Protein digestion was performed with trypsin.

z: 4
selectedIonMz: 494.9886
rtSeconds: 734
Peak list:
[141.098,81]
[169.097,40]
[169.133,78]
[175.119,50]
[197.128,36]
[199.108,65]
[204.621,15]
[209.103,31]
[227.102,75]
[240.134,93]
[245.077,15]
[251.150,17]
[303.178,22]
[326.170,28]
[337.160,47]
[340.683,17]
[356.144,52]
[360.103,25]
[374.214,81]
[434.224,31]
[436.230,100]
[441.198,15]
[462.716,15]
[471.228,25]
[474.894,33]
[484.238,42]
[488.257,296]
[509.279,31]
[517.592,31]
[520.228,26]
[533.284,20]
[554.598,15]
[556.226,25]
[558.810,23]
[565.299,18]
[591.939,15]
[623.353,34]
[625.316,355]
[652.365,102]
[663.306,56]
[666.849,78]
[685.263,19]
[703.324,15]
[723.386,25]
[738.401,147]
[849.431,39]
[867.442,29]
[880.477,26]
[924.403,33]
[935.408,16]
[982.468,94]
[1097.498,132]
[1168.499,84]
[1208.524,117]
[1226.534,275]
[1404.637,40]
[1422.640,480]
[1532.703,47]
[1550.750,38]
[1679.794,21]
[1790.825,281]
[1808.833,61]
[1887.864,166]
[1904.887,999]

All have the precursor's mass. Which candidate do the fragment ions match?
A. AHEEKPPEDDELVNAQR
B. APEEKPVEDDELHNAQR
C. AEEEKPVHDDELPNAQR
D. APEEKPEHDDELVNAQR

Answer B: APEEKPVEDDELHNAQR. Count of matched b and y ions: 5 for A, 19 for B, 4 for C and 12 for D.

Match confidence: 0.99
Peak assignments: 169.097 b2+; 169.133 int PV-CO; 175.119 y1+; 197.128 int PV; 199.108 int PE-CO; 227.102 int PE; 245.077 int ED; 251.150 int LH; 303.178 y2+; 326.170 int PVE; 356.144 int PEE; 360.103 int EDD; 374.214 y3+; 434.224 y7++; 441.198 int PVED; 471.228 y4-NH3+; 474.894 y12+++; 484.238 int PEEK; 488.257 y4+; 517.592 y13+++; 556.226 int PVEDD; 625.316 y5+; 663.306 y11++; 685.263 int PVEDDE; 703.324 y12-NH3++; 738.401 y6+; 849.431 y7-H2O+; 867.442 y7+; 982.468 y8+; 1097.498 y9+; 1208.524 y10-H2O+; 1226.534 y10+; 1404.637 y12-H2O+; 1422.640 y12+; 1550.750 y13+; 1679.794 y14+; 1790.825 y15-H2O+; 1808.833 y15+; 1887.864 y16-H2O+
Probably co-isolated: AHQVPITDVHEKPEHLK, charge 4, m/z 495.27; its peaks: 209.103 b2+; 337.160 b3+; 436.230 b4+; 533.284 b5+; 623.353 y5+